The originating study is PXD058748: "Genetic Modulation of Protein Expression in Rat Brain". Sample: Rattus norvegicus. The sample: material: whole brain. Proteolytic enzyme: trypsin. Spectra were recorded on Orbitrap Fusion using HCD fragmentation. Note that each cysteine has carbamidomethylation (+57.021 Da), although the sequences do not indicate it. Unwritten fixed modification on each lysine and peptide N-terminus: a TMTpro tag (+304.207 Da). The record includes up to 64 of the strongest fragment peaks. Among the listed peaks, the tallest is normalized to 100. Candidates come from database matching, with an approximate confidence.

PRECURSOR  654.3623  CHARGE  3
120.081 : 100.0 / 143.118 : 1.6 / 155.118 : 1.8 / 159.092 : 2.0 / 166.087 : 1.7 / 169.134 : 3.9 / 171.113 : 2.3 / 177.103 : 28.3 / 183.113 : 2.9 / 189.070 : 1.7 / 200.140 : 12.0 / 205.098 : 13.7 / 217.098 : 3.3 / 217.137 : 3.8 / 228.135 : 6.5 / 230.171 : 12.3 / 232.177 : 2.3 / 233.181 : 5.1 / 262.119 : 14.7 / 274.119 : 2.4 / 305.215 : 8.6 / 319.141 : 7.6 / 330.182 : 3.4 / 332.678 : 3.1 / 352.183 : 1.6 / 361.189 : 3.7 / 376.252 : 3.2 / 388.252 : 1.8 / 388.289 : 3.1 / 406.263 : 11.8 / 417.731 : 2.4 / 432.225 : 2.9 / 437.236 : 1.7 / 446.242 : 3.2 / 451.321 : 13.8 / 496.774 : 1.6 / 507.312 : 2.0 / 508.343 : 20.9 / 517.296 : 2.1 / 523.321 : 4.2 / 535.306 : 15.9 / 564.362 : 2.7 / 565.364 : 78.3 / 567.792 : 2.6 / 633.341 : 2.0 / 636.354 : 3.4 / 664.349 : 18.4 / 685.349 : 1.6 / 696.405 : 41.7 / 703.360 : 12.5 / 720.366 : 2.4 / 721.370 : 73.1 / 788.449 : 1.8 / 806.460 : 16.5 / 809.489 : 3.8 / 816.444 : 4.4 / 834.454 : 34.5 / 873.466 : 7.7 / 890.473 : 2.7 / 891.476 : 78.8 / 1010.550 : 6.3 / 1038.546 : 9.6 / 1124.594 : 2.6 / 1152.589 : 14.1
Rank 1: TEEGLGFNIMGGK
Confidence: high, 99%
Chemical formula: C74[13C]14H143N17[15N]4O26S; Calculated monoisotopic mass: 1960.0585 Da; Bond coverage: 12 of 12
Labelled peaks: 120.081 is immonium F; 143.118 is GL-CO internal; 171.113 is GL internal; 177.103 is GF-CO internal; 189.070 is MG internal; 200.140 is NI-CO internal; 205.098 is GF internal; 228.135 is NI internal; 262.119 is FN internal; 305.215 is cleaved tag; 319.141 is GFN internal; 406.263 is b_1; 432.225 is LGFN internal; 451.321 is y_1; 507.312 is a_2; 508.343 is y_2; 517.296 is b_2-H2O; 535.306 is b_2; 565.364 is y_3; 636.354 is a_3; 664.349 is b_3; 696.405 is y_4; 703.360 is b_4-H2O; 721.370 is b_4; 806.460 is a_5; 809.489 is y_5; 816.444 is b_5-H2O; 834.454 is b_5; 873.466 is b_6-H2O; 891.476 is b_6; 1010.550 is a_7; 1038.546 is b_7; 1124.594 is a_8; 1152.589 is b_8